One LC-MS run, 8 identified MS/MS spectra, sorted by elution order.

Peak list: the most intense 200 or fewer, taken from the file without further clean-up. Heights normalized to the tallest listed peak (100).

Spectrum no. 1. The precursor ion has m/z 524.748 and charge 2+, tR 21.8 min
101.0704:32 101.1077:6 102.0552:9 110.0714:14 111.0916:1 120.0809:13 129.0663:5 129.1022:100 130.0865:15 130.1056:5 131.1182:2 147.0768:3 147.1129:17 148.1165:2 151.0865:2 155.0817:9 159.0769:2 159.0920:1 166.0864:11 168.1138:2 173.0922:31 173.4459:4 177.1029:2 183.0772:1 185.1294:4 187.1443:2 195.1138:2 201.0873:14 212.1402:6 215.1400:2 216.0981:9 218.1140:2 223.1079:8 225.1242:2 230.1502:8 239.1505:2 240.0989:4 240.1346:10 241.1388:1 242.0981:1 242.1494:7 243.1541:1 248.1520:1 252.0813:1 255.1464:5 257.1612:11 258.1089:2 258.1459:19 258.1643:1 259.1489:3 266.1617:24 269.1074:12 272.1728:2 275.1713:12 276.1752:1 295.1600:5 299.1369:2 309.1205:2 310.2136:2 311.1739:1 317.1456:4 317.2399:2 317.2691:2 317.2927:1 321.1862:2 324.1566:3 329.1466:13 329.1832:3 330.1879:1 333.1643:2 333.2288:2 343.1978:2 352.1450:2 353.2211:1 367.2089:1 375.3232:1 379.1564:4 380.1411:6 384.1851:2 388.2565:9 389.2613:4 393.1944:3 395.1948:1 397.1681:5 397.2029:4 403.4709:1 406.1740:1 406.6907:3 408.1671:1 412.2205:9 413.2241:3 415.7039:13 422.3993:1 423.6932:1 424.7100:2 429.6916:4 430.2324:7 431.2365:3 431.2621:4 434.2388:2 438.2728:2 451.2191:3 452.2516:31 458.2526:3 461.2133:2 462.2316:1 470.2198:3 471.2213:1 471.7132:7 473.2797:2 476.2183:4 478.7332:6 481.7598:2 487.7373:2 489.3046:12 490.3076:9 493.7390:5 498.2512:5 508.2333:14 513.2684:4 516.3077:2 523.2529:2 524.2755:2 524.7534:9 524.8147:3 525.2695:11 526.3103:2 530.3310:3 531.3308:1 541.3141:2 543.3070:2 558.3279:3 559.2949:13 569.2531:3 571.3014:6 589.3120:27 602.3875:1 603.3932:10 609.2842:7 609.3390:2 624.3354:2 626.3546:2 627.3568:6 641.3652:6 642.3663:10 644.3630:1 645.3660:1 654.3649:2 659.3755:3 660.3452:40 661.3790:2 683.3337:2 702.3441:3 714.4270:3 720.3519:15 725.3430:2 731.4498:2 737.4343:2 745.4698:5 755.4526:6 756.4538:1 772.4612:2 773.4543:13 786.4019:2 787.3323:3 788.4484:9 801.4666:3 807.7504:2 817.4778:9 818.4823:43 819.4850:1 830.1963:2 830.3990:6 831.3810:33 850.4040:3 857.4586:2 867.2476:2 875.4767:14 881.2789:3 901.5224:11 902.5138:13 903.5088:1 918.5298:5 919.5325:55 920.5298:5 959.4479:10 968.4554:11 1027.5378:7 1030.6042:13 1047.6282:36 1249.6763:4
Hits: {"AEQMHKTGF": 0.99}
Peak annotations: {"831.3810": "y7-17", "101.0704": "Q immonium", "173.0922": "a2", "452.2516": "y4", "589.3120": "y5", "720.3519": "y6", "201.0873": "b2", "110.0714": "H immonium", "120.0809": "F immonium", "329.1466": "b3", "415.7039": "y7-18^2+", "166.0864": "y1", "959.4479": "y8-18", "102.0552": "E immonium", "223.1079": "y2", "830.3990": "y7-18", "101.1077": "K immonium", "571.3014": "y5-18", "498.2512": "int(MHKT)", "397.1681": "int(QMH)", "295.1600": "y5^2+", "397.2029": "int(MHK)", "324.1566": "y3", "702.3441": "y6-18", "725.3430": "b6", "424.7100": "y7^2+", "218.1140": "y4-17^2+", "434.2388": "y4-18", "183.0772": "b2-18", "367.2089": "int(HKT)"}

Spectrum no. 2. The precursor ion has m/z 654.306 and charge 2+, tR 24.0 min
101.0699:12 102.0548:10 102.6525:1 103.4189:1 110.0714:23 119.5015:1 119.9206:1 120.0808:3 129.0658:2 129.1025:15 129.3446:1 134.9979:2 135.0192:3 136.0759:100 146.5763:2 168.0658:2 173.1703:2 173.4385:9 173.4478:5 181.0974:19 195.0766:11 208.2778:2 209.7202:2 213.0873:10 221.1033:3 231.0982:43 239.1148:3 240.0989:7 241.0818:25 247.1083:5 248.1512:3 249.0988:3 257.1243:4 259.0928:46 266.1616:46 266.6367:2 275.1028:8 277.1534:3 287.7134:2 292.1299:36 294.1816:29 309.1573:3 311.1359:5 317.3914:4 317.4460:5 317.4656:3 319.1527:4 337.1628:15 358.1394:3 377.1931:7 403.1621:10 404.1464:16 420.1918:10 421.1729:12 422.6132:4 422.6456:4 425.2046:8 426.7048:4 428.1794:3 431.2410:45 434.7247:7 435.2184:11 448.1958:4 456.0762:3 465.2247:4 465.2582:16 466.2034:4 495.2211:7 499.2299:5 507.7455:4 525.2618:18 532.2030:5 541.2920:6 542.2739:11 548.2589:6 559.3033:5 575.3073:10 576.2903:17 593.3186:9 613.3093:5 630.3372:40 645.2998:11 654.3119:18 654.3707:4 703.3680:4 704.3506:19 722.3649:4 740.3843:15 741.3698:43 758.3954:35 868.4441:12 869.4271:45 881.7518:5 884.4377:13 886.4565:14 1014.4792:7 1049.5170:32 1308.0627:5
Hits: {"EEYQQAQHKF": 0.99}
Peak annotations: {"136.0759": "Y immonium", "259.0928": "b2", "266.1616": "int(HK)", "431.2410": "y3", "869.4271": "y7-17", "231.0982": "a2", "741.3698": "y6-17", "630.3372": "y5", "292.1299": "int(YQ)", "758.3954": "y6", "1049.5170": "y8", "294.1816": "y2", "241.0818": "b2-18", "110.0714": "H immonium", "525.2618": "y8^2+", "404.1464": "b3-18", "465.2582": "int(AQHK)", "337.1628": "int(AQH)", "886.4565": "y7", "421.1729": "int(EYQ)", "101.0699": "Q immonium", "645.2998": "precursor-18^2+", "435.2184": "y7-17^2+", "542.2739": "y4-17", "420.1918": "int(YQQ)", "102.0548": "a1", "403.1621": "int(EYQ-18)", "541.2920": "y4-18", "559.3033": "y4", "532.2030": "b4-18", "613.3093": "y5-17", "465.2247": "int(QAQH)", "257.1243": "int(QQ)", "120.0808": "F immonium", "277.1534": "y2-17"}

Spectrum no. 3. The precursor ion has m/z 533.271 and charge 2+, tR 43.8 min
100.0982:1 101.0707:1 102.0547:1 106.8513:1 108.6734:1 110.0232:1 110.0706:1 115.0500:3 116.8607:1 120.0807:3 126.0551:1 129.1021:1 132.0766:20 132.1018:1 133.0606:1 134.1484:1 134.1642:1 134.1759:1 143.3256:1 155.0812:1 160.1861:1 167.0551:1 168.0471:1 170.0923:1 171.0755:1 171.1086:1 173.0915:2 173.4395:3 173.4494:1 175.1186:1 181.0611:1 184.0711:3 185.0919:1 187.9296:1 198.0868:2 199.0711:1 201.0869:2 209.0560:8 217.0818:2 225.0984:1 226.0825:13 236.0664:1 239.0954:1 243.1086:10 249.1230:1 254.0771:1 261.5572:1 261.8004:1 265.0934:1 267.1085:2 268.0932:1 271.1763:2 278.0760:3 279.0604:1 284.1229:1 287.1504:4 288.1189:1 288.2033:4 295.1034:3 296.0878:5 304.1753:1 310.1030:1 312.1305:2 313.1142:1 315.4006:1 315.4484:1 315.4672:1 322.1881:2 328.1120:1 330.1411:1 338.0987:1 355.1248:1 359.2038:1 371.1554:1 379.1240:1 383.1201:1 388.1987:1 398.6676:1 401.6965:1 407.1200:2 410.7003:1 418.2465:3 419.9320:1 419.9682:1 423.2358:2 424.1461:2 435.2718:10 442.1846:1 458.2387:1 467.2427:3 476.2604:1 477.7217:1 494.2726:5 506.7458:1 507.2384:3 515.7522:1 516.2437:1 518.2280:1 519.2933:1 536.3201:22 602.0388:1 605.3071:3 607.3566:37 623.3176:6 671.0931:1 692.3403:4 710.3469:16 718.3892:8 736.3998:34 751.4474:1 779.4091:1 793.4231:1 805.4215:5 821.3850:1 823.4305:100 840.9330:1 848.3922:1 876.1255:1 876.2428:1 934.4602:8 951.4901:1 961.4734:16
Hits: {"NQSEATFRL": 0.99}
Peak annotations: {"823.4305": "y7", "607.3566": "y5", "736.3998": "y6", "536.3201": "y4", "226.0825": "b2-17", "243.1086": "b2", "435.2718": "y3", "934.4602": "y8-17", "718.3892": "y6-18", "805.4215": "y7-18", "288.2033": "y2", "467.2427": "y8-18^2+", "120.0807": "F immonium", "418.2465": "y3-17", "173.0915": "int(AT)", "271.1763": "y2-17", "312.1305": "b3-18", "217.0818": "int(SE)", "201.0869": "int(EA)", "102.0547": "E immonium", "951.4901": "y8", "288.1189": "int(SEA)", "476.2604": "int(ATFR)", "199.0711": "int(SE-18)", "330.1411": "b3", "249.1230": "int(TF)", "313.1142": "b3-17", "519.2933": "y4-17", "304.1753": "int(FR)", "225.0984": "b2-18", "155.0812": "int(AT-18)", "101.0707": "Q immonium", "132.1018": "y1"}

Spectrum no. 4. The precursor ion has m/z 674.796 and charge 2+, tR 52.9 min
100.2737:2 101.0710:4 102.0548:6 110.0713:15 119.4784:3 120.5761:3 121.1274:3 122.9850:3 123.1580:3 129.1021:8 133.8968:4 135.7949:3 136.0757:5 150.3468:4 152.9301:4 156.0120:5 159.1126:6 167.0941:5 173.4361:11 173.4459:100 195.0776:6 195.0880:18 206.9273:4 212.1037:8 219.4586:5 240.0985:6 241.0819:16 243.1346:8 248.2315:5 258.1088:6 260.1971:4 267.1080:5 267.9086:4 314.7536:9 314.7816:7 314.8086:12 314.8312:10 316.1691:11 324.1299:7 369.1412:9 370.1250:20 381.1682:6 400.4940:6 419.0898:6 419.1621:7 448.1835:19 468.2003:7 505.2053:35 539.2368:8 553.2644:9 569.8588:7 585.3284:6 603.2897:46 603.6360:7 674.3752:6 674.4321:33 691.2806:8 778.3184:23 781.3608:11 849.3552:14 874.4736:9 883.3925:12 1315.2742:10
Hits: {"QEELASWGHEY": 0.99}
Peak annotations: {"505.2053": "y4", "778.3184": "y6", "370.1250": "b3-17", "448.1835": "y3", "241.0819": "b2-17", "110.0713": "H immonium", "849.3552": "y7", "883.3925": "b8-18", "553.2644": "b5-18", "369.1412": "b3-18", "691.2806": "y5", "324.1299": "int(GHE)", "468.2003": "int(SWGH)", "240.0985": "b2-18", "258.1088": "b2", "102.0548": "E immonium", "381.1682": "int(WGH)", "136.0757": "Y immonium", "101.0710": "a1"}

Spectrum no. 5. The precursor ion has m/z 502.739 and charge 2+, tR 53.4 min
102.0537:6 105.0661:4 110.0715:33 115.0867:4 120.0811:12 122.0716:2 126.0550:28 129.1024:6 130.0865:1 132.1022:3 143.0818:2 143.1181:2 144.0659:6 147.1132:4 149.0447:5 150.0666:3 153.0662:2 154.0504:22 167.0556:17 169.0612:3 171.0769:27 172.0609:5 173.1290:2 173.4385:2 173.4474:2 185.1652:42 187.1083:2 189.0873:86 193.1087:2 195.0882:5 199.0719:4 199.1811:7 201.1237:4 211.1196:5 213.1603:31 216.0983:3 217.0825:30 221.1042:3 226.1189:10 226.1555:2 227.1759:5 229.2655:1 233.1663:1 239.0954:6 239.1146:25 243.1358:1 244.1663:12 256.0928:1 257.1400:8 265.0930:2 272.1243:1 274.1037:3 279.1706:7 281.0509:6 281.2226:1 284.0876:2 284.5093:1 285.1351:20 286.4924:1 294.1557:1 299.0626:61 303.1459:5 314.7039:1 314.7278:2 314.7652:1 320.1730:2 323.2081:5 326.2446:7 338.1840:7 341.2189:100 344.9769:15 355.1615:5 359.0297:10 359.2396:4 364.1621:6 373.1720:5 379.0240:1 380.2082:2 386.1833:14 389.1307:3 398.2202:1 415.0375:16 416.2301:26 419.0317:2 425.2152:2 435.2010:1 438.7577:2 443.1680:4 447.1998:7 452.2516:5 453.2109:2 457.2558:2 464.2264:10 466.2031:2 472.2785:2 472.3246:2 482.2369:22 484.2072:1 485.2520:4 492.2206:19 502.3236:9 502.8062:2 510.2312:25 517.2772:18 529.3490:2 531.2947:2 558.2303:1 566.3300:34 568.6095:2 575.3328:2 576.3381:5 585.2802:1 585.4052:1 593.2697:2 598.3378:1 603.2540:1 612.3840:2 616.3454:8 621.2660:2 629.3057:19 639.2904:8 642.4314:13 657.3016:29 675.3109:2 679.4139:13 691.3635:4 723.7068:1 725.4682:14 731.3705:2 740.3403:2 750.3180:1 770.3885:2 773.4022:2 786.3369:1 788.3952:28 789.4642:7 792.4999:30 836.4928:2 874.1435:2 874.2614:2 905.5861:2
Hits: {"SEGDVTHFI": 0.99}
Peak annotations: {"189.0873": "a2", "110.0715": "H immonium", "217.0825": "b2", "788.3952": "y7", "416.2301": "y3", "517.2772": "y4", "386.1833": "int(THF)", "120.0811": "F immonium", "616.3454": "y5", "338.1840": "int(VTH)", "279.1706": "y2", "102.0537": "E immonium", "373.1720": "int(GDVT)", "485.2520": "int(VTHF)", "199.0719": "b2-18", "389.1307": "b4", "274.1037": "b3", "132.1022": "y1", "320.1730": "int(VTH-18)", "770.3885": "y7-18", "453.2109": "int(DVTH)", "731.3705": "y6", "598.3378": "y5-18", "256.0928": "b3-18", "398.2202": "y3-18", "272.1243": "int(GDV)"}

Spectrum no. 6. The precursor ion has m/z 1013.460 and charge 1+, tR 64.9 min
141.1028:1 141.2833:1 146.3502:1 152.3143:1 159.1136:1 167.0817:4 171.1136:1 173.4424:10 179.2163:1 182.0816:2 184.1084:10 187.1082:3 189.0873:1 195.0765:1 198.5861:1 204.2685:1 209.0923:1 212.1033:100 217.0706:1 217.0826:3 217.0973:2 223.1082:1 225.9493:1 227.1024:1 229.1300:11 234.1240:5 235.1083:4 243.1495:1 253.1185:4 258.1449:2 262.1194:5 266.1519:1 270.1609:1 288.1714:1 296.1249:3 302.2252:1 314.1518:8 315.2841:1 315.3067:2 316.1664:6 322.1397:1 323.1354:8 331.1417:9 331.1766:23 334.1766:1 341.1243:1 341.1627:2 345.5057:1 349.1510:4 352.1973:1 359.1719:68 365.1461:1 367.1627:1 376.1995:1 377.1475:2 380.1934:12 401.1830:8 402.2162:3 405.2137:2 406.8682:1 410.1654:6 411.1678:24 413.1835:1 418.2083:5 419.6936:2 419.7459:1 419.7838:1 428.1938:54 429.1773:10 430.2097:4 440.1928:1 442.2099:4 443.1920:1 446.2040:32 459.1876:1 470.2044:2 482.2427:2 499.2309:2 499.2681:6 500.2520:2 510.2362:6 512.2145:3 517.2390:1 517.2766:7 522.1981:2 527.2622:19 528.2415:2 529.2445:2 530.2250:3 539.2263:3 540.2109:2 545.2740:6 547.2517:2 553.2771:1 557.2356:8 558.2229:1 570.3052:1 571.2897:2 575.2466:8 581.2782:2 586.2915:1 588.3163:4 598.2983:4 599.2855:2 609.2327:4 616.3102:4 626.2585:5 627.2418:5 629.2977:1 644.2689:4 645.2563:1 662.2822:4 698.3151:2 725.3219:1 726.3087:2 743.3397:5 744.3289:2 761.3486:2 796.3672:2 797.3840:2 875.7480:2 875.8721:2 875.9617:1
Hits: {"SEPNFSVAY": 0.90}
Peak annotations: {"557.2356": "b5-18", "575.2466": "b5", "410.1654": "b4-18", "743.3397": "b7-18", "644.2689": "b6-18", "662.2822": "b6", "253.1185": "y2", "235.1083": "y2-18", "217.0826": "b2", "761.3486": "b7", "797.3840": "y7", "182.0816": "y1", "744.3289": "b7-17", "547.2517": "a5", "586.2915": "y5", "645.2563": "b6-17", "334.1766": "y3-18", "558.2229": "b5-17", "189.0873": "a2"}

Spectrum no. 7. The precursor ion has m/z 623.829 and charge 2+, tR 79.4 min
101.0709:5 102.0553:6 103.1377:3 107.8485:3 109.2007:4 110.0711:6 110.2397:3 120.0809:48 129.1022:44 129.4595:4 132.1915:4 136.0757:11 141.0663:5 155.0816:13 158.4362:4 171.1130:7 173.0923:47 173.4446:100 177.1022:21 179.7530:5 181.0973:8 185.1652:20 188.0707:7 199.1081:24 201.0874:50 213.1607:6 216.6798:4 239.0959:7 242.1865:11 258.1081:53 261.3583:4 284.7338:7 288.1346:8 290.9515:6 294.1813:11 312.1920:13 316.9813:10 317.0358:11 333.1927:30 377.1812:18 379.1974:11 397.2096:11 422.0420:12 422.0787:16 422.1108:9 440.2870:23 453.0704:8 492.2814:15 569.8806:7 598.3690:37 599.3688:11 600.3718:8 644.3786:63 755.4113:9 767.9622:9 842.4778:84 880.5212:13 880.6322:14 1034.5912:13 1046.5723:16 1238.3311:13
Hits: {"AEGFPTPTIKW": 0.99}
Peak annotations: {"842.4778": "y7", "644.3786": "y5", "258.1081": "b3", "201.0874": "b2", "120.0809": "F immonium", "173.0923": "a2", "333.1927": "y2", "440.2870": "int(PTIK)", "1046.5723": "y9", "312.1920": "int(PTI)", "294.1813": "int(PTI-18)", "397.2096": "int(PTPT)", "102.0553": "E immonium"}

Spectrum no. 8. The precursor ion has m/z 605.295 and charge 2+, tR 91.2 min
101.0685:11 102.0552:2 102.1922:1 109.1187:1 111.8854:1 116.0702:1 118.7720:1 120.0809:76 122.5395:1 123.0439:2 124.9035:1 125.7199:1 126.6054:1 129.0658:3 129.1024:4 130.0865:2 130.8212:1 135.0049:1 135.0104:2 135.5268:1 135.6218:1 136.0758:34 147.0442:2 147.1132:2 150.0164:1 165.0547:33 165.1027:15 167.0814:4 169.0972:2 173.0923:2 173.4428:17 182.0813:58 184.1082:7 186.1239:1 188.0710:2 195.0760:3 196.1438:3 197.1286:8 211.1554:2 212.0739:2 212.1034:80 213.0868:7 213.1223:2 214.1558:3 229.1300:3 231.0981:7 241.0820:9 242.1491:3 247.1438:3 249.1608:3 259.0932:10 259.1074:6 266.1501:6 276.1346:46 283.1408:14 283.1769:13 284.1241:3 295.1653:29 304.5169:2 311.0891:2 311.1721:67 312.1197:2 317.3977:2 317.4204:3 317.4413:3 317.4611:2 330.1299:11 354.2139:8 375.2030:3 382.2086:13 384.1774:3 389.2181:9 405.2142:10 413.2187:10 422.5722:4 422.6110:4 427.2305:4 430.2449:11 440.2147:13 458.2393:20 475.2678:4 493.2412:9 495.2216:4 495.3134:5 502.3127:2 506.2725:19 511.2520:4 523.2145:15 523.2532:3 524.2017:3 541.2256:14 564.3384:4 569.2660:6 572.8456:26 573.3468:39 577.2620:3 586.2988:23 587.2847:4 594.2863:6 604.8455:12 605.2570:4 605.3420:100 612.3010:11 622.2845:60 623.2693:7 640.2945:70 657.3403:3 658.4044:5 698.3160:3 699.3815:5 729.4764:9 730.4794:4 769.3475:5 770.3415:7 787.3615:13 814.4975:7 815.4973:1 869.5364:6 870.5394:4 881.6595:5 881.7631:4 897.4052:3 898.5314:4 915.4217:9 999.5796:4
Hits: {"EEAPNVFQLY": 0.99}
Peak annotations: {"120.0809": "F immonium", "640.2945": "b6", "311.1721": "int(PNV)", "622.2845": "b6-18", "182.0813": "y1", "136.0758": "Y immonium", "295.1653": "y2", "586.2988": "int(PNVFQ)", "458.2393": "int(PNVF)", "523.2145": "b5-18", "541.2256": "b5", "283.1408": "int(APN)", "787.3615": "b7", "382.2086": "int(APNV)", "612.3010": "a6", "330.1299": "b3", "259.0932": "b2", "405.2142": "y3-18", "389.2181": "int(FQL)", "241.0820": "b2-18", "915.4217": "b8", "231.0981": "a2", "770.3415": "b7-17", "623.2693": "b6-17", "769.3475": "b7-18", "699.3815": "int(PNVFQL)", "375.2030": "int(VFQ)", "897.4052": "b8-18", "524.2017": "b5-17", "312.1197": "b3-18", "102.0552": "a1"}

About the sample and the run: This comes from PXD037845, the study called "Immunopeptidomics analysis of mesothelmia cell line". The sample was sourced from Homo sapiens. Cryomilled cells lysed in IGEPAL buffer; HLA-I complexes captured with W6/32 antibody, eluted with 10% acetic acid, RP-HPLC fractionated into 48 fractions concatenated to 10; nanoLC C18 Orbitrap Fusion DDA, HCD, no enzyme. No protease digestion was performed before the peptides were measured. Instrument = Orbitrap Fusion.